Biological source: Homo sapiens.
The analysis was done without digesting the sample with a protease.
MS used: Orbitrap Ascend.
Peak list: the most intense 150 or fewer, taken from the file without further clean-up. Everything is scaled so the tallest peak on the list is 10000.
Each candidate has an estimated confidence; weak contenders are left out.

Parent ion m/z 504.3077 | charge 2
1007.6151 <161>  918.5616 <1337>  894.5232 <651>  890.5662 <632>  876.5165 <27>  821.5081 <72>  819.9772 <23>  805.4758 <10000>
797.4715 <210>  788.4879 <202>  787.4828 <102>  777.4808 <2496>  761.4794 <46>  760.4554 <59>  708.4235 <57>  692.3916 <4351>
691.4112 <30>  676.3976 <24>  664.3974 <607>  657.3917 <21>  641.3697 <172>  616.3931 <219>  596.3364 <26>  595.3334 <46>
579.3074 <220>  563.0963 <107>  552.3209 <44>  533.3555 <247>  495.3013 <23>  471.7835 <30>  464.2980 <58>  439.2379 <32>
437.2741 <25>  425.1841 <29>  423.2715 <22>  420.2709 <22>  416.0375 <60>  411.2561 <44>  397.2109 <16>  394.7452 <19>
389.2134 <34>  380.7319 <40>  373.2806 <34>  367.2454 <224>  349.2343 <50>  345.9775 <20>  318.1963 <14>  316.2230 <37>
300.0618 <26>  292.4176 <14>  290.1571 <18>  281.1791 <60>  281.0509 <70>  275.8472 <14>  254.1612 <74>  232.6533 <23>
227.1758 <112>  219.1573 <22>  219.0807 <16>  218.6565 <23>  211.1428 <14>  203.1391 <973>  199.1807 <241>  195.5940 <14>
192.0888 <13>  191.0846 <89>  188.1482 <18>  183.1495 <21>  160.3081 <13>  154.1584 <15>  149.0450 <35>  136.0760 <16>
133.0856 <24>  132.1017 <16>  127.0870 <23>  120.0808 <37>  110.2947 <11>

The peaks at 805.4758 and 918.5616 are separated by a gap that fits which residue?
Spacing 113.0858 -> leucine or isoleucine (L/I), residue mass 113.0841.

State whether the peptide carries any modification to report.
No reportable modification.

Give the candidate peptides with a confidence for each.
LPRPPMLLA
Reliability: 99%

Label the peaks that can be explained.
203.1391 = y2; 316.2230 = y3; 641.3697 = y6; 797.4715 = y7; 894.5232 = y8; 211.1428 = b2; 367.2454 = b3; 464.2980 = b4; 232.6533 = b4 2+; 281.1791 = b5 2+; 692.3916 = b6; 805.4758 = b7; 918.5616 = b8; 349.2343 = b3-H2O; 183.1495 = a2; 664.3974 = a6; 777.4808 = a7; 890.5662 = a8; 495.3013 = p-H2O 2+; 199.1807 = LL-CO internal; 227.1758 = LL internal; 254.1612 = PR internal; 439.2379 = PPML internal; 552.3209 = PPMLL internal; 579.3074 = PRPPM internal

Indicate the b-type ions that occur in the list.
b2, b3, b4, b5, b6, b7 and b8.

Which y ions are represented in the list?
y2, y3, y6, y7 and y8.

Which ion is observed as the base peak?
The ion observed at m/z 805.4758 is b7. It represents the first 7 residues (LPRPPML), charge 1+.

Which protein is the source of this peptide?
Beta-hexosaminidase subunit beta (HEXB, P07686), residues 8 to 16.